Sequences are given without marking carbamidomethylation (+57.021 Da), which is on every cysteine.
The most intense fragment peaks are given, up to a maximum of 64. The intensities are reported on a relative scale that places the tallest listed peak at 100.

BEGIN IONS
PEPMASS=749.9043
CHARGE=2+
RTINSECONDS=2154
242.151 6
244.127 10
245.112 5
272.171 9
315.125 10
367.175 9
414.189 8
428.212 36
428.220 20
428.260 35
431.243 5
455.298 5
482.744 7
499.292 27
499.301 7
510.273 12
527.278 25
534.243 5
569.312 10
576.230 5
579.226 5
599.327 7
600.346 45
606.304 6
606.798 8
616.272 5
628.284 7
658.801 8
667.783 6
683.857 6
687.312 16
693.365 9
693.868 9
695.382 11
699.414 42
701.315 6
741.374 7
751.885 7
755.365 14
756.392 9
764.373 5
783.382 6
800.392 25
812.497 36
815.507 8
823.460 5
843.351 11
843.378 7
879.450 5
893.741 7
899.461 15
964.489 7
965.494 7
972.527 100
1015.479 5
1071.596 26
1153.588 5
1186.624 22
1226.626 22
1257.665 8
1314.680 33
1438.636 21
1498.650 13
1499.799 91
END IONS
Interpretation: IAGADVCIVTAGVPR
Posterior probability: 99%
Monoisotopic mass: 1497.7973 Da
Mass error: -2.2 ppm
Backbone bonds with an ion: 12 of 14
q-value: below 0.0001
From protein: Malate dehydrogenase (mdh, B8GVT2)
Position in protein: 69-83
Organism: Caulobacter vibrioides
Specificity: one end was not made by the enzyme
Assigned peaks: 242.151 -> b(3), 272.171 -> y(2), 428.212 -> b(5), 428.260 -> y(4), 499.301 -> y(5), 527.278 -> b(6), 600.346 -> y(6), 687.312 -> b(7), 693.365 -> y(14)^2+, 693.868 -> y(14)^2+ 13C, 699.414 -> y(7), 800.392 -> b(8), 812.497 -> y(8), 899.461 -> b(9), 972.527 -> y(9), 1071.596 -> y(10), 1186.624 -> y(11), 1257.665 -> y(12), 1314.680 -> y(13)

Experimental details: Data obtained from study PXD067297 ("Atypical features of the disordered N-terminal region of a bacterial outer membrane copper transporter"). Sample origin: Caulobacter vibrioides NA1000. Sample conditions: strain: NA1000; medium: PYE. Digested with trypsin. Instrument of acquisition: timsTOF Pro.